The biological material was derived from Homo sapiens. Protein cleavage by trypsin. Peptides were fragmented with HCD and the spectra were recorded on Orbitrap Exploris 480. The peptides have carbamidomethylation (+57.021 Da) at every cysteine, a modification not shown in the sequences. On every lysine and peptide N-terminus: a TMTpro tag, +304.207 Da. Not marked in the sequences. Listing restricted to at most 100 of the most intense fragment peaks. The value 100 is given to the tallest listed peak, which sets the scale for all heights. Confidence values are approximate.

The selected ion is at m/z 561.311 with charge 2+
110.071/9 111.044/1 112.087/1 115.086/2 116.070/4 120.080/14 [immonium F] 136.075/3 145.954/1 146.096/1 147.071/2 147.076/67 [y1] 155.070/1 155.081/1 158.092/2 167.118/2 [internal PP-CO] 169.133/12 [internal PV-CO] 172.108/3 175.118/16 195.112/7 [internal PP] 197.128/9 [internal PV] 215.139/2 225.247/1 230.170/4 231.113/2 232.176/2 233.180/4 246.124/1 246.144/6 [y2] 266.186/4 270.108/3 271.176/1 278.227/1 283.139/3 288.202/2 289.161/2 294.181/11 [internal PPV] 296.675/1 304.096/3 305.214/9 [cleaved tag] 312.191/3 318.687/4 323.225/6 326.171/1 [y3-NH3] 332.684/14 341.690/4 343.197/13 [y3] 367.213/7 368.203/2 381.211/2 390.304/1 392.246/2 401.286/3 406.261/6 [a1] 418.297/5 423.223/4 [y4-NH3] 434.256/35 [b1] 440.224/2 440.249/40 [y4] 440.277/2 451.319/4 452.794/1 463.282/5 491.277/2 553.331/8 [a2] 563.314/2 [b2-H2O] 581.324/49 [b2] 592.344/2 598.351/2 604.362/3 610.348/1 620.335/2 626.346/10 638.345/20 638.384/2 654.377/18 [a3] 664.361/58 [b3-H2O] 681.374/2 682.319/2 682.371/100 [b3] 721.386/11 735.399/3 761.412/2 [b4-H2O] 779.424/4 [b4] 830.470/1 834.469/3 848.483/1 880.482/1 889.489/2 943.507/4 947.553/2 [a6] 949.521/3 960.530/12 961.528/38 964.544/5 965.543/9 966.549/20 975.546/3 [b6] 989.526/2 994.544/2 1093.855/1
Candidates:
* EFTPPVQ (near certain, 99%)
PTMs: only the fixed ones; Elemental formula: C46[13C]7H81N9[15N]2O15; Calculated mass: 1120.6089 Da; Matched intensity: 60%; Measured neutral mass: 1120.607 Da; Peptide ends: one end was not made by the enzyme; Order taken from the database: none